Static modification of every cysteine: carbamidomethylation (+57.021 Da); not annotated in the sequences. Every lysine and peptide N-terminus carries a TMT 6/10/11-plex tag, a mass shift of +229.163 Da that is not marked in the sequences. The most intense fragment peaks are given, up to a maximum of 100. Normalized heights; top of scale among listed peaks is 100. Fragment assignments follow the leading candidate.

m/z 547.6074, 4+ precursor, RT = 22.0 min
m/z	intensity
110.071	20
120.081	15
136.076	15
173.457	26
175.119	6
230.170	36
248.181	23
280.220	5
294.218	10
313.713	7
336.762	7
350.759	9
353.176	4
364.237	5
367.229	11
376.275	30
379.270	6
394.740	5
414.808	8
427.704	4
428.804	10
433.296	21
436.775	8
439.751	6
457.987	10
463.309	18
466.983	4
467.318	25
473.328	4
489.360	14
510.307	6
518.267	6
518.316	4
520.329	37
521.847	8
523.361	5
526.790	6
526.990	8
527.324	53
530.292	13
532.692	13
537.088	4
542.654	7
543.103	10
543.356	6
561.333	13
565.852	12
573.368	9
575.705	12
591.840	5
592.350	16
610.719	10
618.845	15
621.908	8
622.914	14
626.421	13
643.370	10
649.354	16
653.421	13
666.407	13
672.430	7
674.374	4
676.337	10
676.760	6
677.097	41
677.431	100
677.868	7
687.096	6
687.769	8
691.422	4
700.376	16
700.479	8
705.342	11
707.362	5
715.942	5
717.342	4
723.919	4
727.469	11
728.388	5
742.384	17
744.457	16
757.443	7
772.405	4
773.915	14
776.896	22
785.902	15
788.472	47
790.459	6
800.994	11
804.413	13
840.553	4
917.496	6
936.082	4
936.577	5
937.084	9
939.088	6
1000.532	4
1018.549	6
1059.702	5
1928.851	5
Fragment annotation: y1+ at 376.275, y2+ at 463.309, y3+ at 592.350, y4+ at 691.422, y5+ at 788.472, y5++ at 394.740, y6++ at 573.368, y7++ at 666.407, y8++ at 715.942, y9++ at 744.457, y10++ at 800.994, b1++ at 294.218, b2++ at 350.759, b3++ at 379.270, b4++ at 428.804, b5++ at 521.847, b6++ at 700.479, b6+++ at 467.318, b8+++ at 532.692, b9+++ at 575.705, p-H2O++++ at 543.103, cleaved tag at 230.170, p-H2O++++ isotope at 543.356
Leading candidate: KIGVWKPVESK (confidence 99%)
Mods: only the fixed ones | Formula: C92[13C]16H179N19[15N]4O23 | Explained intensity: 27% | Cleavages seen: 10 of 10 | Measured neutral mass: 2186.400 Da | Stretches of unproven order: none

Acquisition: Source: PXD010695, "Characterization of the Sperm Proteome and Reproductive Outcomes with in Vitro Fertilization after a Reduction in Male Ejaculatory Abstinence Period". The sample was obtained from Homo sapiens. Conditions of this sample: material: sperm from semen; clinical group: normal. The proteins underwent trypsin digestion. Fragmentation was carried out by HCD, with Orbitrap Fusion as the instrument.